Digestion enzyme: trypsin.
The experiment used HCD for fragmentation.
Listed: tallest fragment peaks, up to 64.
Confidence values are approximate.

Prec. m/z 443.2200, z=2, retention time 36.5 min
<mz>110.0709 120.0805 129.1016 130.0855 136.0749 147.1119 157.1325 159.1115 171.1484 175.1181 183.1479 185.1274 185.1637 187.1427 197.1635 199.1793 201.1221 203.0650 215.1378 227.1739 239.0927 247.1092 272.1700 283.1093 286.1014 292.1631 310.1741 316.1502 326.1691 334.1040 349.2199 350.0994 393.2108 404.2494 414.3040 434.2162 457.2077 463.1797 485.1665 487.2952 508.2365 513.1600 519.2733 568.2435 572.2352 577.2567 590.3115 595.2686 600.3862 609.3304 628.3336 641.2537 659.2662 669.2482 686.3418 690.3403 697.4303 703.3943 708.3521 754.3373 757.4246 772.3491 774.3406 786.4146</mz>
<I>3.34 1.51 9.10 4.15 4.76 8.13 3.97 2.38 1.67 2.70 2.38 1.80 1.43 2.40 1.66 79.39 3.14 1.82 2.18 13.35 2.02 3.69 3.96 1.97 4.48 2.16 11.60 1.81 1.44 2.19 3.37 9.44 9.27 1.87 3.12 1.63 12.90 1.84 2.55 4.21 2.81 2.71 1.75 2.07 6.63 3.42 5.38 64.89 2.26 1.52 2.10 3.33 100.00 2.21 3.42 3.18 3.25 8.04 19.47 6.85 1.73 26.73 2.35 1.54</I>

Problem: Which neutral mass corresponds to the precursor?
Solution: Taking the proton mass 1.00728 off the m/z and then multiplying by 2 gives 884.425 Da.

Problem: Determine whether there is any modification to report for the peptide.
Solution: Reportable modification: yes; oxidation on M5.

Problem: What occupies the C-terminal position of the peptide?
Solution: K, that is, lysine.

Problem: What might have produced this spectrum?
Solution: LLSDM[Oxidation]YK - near certain

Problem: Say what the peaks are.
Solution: [(129.1016, "y(1)-H2O"), (130.0855, "y(1)-NH3"), (136.0749, "immonium Y"), (147.1119, "y(1)"), (199.1793, "a(2)"), (201.1221, "internal-LS"), (203.0650, "internal-SD"), (227.1739, "b(2)"), (292.1631, "y(2)-H2O"), (310.1741, "y(2)"), (316.1502, "internal-LSD"), (350.0994, "internal-SDM[Oxidation]"), (393.2108, "y(3)-CH4SO"), (434.2162, "prec-H2O²⁺"), (457.2077, "y(3)"), (463.1797, "internal-LSDM[Oxidation]"), (508.2365, "y(4)-CH4SO"), (513.1600, "internal-SDM[Oxidation]Y"), (572.2352, "y(4)"), (595.2686, "y(5)-CH4SO"), (641.2537, "y(5)-H2O"), (659.2662, "y(5)"), (708.3521, "y(6)-CH4SO"), (754.3373, "y(6)-H2O"), (772.3491, "y(6)")]